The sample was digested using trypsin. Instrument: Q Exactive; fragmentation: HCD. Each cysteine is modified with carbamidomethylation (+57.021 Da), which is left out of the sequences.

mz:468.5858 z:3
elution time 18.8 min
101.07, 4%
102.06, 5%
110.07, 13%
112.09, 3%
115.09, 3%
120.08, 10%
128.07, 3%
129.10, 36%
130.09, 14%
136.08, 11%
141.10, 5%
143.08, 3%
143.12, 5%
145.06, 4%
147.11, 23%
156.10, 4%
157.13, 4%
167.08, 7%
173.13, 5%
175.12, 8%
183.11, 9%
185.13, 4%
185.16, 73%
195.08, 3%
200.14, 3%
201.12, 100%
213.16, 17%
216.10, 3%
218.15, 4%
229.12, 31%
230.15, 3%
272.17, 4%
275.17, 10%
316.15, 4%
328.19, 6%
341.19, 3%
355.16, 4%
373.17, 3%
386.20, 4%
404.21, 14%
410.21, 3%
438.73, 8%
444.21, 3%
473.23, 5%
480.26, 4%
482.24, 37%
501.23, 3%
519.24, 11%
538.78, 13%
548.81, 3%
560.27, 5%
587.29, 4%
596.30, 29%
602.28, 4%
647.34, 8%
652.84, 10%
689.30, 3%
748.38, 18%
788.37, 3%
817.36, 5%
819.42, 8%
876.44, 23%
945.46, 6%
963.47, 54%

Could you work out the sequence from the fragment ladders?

The precursor ion at m/z 468.5858 carries charge 3+, so its neutral mass is 1402.736 Da.

With water plus a proton (19.018) as the starting point, the y ladder from the C-terminus reads:
y1 147.11: +128.09 = K
y2 218.15: +71.04 = A
y3 275.17: +57.02 = G
y4 404.21: +129.04 = E
y5 519.24: +115.03 = D
y6 647.34: +128.10 = K
y7 748.38: +101.04 = T
y8 819.42: +71.04 = A
y9 876.44: +57.02 = G
y10 963.47: +87.03 = S
From the final y ion to the whole peptide (MH+): 440.27 = unidentified residues

Take a proton (1.007) as the start and read the b series from the N-terminus:
b2 213.16: +212.15 = a mass that would fit L/I + V
b3 328.19: +115.03 = D

Given the precursor mass, the b ion at 328.19 and the y ion at 963.47 break bonds that are 113.09 apart: L/I

Result: [212.15 Da]DLSGATKDEGAK, incomplete where a mass is shown. Mass does not tell L from I, so L stands for either.

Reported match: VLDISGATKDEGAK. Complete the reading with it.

212.15 Da is VL, whose residues add up to 212.152.
Calculated mass 1402.730 Da; observed 1402.736 Da.

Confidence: 0.99
Fragment ions: 147.11 y1 +K, 218.15 y2 +A, 275.17 y3 +G, 404.21 y4 +E, 519.24 y5 +D, 647.34 y6 +K, 748.38 y7 +T, 819.42 y8 +A, 410.21 y8^2, 876.44 y9 +G, 438.73 y9^2, 963.47 y10 +S, 482.24 y10^2, 538.78 y11^2 +I, 596.30 y12^2 +D, 652.84 y13^2 +L, 213.16 b2 +VL, 328.19 b3 +D, 129.10 y1-H2O, 130.09 y1-NH3, 200.14 y2-H2O, 201.12 y2-NH3, 386.20 y4-H2O, 501.23 y5-H2O, 945.46 y10-H2O, 473.23 y10-H2O^2, 587.29 y12-H2O^2, 185.16 a2, 145.06 internal-SG, 216.10 internal-SGA, 229.12 internal-LD, 230.15 internal-TK, 316.15 internal-DIS, 355.16 internal-KDE-H2O, 373.17 internal-KDE, 102.06 immonium E